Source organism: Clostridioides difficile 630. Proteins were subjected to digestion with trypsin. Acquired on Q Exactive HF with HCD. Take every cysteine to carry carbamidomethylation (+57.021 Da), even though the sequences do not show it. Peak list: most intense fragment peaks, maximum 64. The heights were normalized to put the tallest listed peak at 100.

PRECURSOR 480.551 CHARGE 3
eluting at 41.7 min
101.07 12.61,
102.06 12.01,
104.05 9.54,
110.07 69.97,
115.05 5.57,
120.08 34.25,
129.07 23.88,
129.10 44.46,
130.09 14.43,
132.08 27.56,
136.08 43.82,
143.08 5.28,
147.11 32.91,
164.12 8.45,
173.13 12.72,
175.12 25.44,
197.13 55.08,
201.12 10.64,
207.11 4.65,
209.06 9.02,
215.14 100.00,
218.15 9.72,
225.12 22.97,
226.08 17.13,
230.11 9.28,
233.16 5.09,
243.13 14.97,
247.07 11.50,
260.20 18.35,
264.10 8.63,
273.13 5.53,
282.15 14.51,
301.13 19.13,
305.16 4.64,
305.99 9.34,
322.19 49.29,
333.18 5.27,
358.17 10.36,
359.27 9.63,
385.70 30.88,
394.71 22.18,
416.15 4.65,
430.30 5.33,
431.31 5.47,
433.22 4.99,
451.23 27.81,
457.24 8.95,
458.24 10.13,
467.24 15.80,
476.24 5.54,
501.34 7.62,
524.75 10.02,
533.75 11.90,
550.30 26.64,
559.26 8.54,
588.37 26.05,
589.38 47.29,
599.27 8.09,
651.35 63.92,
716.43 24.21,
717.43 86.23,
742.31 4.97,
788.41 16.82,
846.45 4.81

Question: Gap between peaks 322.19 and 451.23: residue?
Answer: The gap amounts to 129.04; the matching residue is glutamate (E) at residue mass 129.04.

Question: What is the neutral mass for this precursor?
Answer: The calculation (m/z − 1.00728) × 3 returns 1438.631 Da.

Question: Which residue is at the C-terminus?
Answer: R = arginine.

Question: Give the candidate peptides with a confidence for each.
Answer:
- NQMDYHTVEFR (prob. 99%)

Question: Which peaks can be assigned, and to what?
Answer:
m/z 175.12: y1
m/z 322.19: y2
m/z 451.23: y3
m/z 550.30: y4
m/z 651.35: y5
m/z 788.41: y6
m/z 394.71: y6 2+
m/z 476.24: y7 2+
m/z 533.75: y8 2+
m/z 599.27: y9 2+
m/z 305.16: y2-NH3
m/z 433.22: y3-H2O
m/z 385.70: y6-H2O 2+
m/z 467.24: y7-H2O 2+
m/z 524.75: y8-H2O 2+
m/z 226.08: b2-NH3
m/z 101.07: imm(Q)
m/z 102.06: imm(E)
m/z 104.05: imm(M)
m/z 110.07: imm(H)
m/z 120.08: imm(F)
m/z 136.08: imm(Y)

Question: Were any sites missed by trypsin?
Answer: No missed sites.

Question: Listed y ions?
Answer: y1, y2, y3, y4, y5, y6, y7, y8 and y9.

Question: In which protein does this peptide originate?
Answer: Diguanylate kinase signaling protein (pdcA, Q18C34), residues 224 to 234.

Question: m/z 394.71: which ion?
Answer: The ion observed at m/z 394.71 is y6 2+. It represents the last 6 residues (HTVEFR), charge 2+.